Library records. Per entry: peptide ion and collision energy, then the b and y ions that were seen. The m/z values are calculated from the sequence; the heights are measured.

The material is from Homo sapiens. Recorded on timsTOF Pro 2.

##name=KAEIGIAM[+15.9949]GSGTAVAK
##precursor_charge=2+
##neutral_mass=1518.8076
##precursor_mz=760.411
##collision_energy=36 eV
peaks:
388.255 | 128 [y4] / 442.266 | 906 [b4]
499.287 | 418 [b5] / 612.372 | 685 [b6]
633.357 | 500 [y7] / 683.409 | 999 [b7]
690.378 | 349 [y8] / 837.413 | 779 [y9]
887.466 | 139 [b9] / 908.451 | 488 [y10]
974.498 | 151 [b10] / 1021.535 | 418 [y11]
1078.556 | 871 [y12] / 1191.640 | 581 [y13]
1203.604 | 163 [b13] / 1302.672 | 116 [b14]
1320.683 | 128 [y14]

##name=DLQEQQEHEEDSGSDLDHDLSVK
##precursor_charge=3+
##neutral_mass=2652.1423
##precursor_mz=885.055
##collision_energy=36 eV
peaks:
229.118 | 679 [b2] / 349.695 | 938 [y6 2+]
357.177 | 913 [b3] / 446.297 | 876 [y4]
561.324 | 999 [y5] / 593.291 | 826 [y11 2+]
614.278 | 308 [b5] / 636.807 | 679 [y12 2+]
694.320 | 913 [y13 2+] / 698.383 | 604 [y6]
734.795 | 518 [b12 2+] / 813.410 | 530 [y7]
823.363 | 308 [y15 2+] / 864.335 | 863 [b15 2+]
871.379 | 938 [b7] / 891.892 | 826 [y16 2+]
920.877 | 974 [b16 2+] / 926.494 | 752 [y8]
956.414 | 789 [y17 2+] / 1020.443 | 765 [y18 2+]
1104.433 | 679 [b19 2+] / 1148.994 | 801 [y20 2+]
1160.975 | 938 [b20 2+] / 1204.491 | 530 [b21 2+]
1213.023 | 740 [y21 2+] / 1381.550 | 136 [b11]

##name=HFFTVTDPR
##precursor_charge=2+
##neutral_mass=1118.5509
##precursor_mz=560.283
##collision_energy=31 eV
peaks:
272.172 | 999 [y2] / 285.135 | 177 [b2]
387.199 | 77 [y3] / 432.203 | 188 [b3]
488.246 | 81 [y4] / 533.251 | 116 [b4]
587.315 | 71 [y5] / 632.319 | 128 [b5]
688.362 | 130 [y6] / 733.367 | 75 [b6]
835.431 | 78 [y7] / 848.394 | 375 [b7]
982.499 | 128 [y8]

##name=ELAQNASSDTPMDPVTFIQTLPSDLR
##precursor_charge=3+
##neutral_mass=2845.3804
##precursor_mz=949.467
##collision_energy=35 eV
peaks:
403.230 | 451 [y3] / 442.230 | 385 [b4]
490.262 | 533 [y4] / 521.798 | 444 [y9 2+]
587.315 | 999 [y5] / 595.332 | 592 [y10 2+]
627.310 | 407 [b6] / 645.856 | 548 [y11 2+]
700.399 | 459 [y6] / 714.342 | 414 [b7]
743.917 | 555 [y13 2+] / 801.374 | 74 [b8]
801.430 | 377 [y14 2+] / 801.446 | 363 [y7]
915.477 | 259 [y16 2+] / 916.401 | 81 [b9]
929.505 | 525 [y8] / 1017.448 | 155 [b10]
1023.514 | 296 [y18 2+] / 1042.589 | 318 [y9]
1067.030 | 148 [y19 2+] / 1110.546 | 466 [y20 2+]
1146.065 | 555 [y21 2+] / 1189.658 | 274 [y10]
1290.705 | 74 [y11] / 1360.568 | 237 [b13]
1486.826 | 207 [y13]

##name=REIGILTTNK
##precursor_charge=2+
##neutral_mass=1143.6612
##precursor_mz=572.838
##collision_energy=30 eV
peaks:
261.156 | 335 [y2] / 286.151 | 112 [b2]
362.203 | 260 [y3] / 399.235 | 223 [b3]
456.257 | 457 [b4] / 463.251 | 420 [y4]
569.341 | 707 [b5] / 576.335 | 377 [y5]
682.425 | 685 [b6] / 746.441 | 223 [y7]
783.472 | 999 [b7] / 859.525 | 313 [y8]
884.520 | 579 [b8] / 988.567 | 122 [y9]
998.563 | 308 [b9]

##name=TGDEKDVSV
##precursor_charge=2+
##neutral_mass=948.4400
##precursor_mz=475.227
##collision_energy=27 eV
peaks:
205.118 | 565 [y2] / 274.103 | 295 [b3]
403.146 | 177 [b4] / 531.241 | 160 [b5]
547.309 | 148 [y5] / 646.268 | 539 [b6]
676.351 | 460 [y6] / 745.336 | 999 [b7]
791.378 | 645 [y7] / 832.368 | 637 [b8]
848.400 | 877 [y8]

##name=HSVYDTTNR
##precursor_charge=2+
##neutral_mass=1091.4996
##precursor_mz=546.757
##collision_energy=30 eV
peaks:
225.098 | 434 [b2] / 289.162 | 420 [y2]
324.167 | 475 [b3] / 487.230 | 76 [b4]
491.257 | 448 [y4] / 602.257 | 289 [b5]
606.284 | 840 [y5] / 703.305 | 448 [b6]
769.348 | 923 [y6] / 804.352 | 165 [b7]
868.416 | 999 [y7] / 955.448 | 923 [y8]

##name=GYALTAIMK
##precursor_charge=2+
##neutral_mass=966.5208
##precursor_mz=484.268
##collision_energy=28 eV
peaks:
221.092 | 149 [b2] / 278.153 | 93 [y2]
292.129 | 223 [b3] / 391.237 | 127 [y3]
462.274 | 145 [y4] / 506.261 | 101 [b5]
563.322 | 460 [y5] / 577.298 | 66 [b6]
676.406 | 637 [y6] / 690.382 | 73 [b7]
747.443 | 999 [y7] / 821.423 | 35 [b8]

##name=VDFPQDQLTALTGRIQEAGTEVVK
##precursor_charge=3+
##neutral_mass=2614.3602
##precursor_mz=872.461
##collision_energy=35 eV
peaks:
362.171 | 898 [b3] / 459.224 | 405 [b4]
587.282 | 912 [b5] / 643.857 | 956 [y12 2+]
694.381 | 941 [y13 2+] / 702.309 | 594 [b6]
703.398 | 970 [y7] / 750.923 | 941 [y14 2+]
771.899 | 739 [b14 2+] / 786.441 | 927 [y15 2+]
830.368 | 507 [b7] / 836.965 | 782 [y16 2+]
893.507 | 999 [y17 2+] / 957.536 | 724 [y18 2+]
992.510 | 536 [b18 2+] / 1015.050 | 984 [y19 2+]
1044.500 | 709 [b9] / 1071.545 | 869 [b20 2+]
1079.079 | 956 [y20 2+] / 1127.605 | 767 [y21 2+]
1201.140 | 825 [y22 2+] / 1235.135 | 912 [b23 2+]
1258.653 | 984 [y23 2+] / 1386.690 | 376 [b13]